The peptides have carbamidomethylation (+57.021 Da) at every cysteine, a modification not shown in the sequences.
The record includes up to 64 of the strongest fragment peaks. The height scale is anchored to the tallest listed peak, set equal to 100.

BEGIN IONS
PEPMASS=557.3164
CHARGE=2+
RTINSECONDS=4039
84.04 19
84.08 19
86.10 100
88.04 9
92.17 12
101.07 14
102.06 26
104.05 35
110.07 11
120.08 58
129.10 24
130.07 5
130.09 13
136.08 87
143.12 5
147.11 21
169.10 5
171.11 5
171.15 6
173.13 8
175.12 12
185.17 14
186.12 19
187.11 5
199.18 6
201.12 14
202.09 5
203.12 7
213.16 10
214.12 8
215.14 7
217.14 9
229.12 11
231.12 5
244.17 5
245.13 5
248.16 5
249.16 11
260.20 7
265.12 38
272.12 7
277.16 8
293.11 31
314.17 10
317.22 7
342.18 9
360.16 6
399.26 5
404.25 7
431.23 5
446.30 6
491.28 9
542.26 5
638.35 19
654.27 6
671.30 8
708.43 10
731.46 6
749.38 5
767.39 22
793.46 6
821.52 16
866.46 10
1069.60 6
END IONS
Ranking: {"YEIYVSVLK": "very high, 99%"}
Modifications: none; Precursor mass error: +5.8 ppm; Intensity explained: 47%; Bond coverage: 5 of 8; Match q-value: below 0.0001; Protein match: PH and SEC7 domain-containing protein 3 (Psd3, Q2PFD7); Position in protein: 970-978; Organism: Mus musculus; Observed mass: 1112.618 Da; Order not fixed by the main ion series: Y1-E2, Y4-V5, S6-V7
Ions assigned: 147.11 [y1+]; 260.20 [y2+]; 446.30 [y4+]; 708.43 [y6+]; 821.52 [y7+]; 293.11 [b2+]; 129.10 [y1-H2O+]; 130.09 [y1-NH3+]; 215.14 [y4-NH3++]; 265.12 [a2+]; 399.26 [int VSVL]; 84.04 [E-H2O immonium]; 84.08 [K-NH3 immonium]; 86.10 [L/I immonium]; 102.06 [E immonium]; 136.08 [Y immonium]

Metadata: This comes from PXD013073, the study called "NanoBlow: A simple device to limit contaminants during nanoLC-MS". This one is from Mus musculus. Recorded for this sample: material: brain tryptic digest; dose: 100 ng peptide injected. The peptides come from proteins digested with trypsin. Note that the data were acquired on Q Exactive with HCD fragmentation.